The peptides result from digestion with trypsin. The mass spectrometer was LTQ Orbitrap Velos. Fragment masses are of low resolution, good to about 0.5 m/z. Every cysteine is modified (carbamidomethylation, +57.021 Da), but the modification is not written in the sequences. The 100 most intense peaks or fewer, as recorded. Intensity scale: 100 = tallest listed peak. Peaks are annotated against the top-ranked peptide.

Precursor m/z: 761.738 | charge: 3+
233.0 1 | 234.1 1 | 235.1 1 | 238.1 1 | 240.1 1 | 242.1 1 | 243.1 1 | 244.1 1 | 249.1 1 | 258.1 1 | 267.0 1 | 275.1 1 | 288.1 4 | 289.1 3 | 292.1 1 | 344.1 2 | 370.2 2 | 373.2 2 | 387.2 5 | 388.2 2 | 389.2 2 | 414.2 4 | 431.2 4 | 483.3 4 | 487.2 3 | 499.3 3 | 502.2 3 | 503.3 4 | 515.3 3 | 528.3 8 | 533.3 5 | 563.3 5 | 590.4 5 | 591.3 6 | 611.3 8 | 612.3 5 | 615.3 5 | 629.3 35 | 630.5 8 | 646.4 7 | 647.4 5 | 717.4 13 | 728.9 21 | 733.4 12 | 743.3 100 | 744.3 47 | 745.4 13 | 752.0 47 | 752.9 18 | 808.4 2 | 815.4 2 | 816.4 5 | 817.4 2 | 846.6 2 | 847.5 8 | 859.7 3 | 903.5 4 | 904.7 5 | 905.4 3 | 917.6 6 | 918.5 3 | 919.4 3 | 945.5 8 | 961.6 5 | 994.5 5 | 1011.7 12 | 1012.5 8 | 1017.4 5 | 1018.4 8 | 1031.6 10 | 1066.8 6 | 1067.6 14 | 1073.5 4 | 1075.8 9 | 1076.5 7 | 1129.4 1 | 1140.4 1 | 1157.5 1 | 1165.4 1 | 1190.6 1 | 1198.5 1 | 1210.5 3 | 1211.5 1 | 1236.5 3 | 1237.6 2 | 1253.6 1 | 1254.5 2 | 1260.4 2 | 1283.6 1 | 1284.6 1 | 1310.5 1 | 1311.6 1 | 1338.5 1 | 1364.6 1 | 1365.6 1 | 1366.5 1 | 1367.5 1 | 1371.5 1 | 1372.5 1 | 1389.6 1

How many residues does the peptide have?
Residues: 20.

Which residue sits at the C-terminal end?
Lysine, symbol K.

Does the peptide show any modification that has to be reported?
Yes, the peptide is modified: a SILAC label on K1, a SILAC label on K19 and a SILAC label on K20.

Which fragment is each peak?
370.2 -> y(3), 483.3 -> y(4), 590.4 -> b(5), 816.4 -> y(7), 817.4 -> y(7) iso1, 847.5 -> y(15)^2, 919.4 -> b(8), 945.5 -> y(8), 961.6 -> y(17)^2, 1011.7 -> y(18)^2, 1073.5 -> y(9), 1075.8 -> y(19)^2, 1210.5 -> b(11), 1211.5 -> b(11) iso1

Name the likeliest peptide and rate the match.
K(+4.03)QTIDNSQGAYQEAFDISK(+4.03)K(+4.03)
Estimated confidence: 99%
Other candidates: none in contention

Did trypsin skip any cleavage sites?
None present.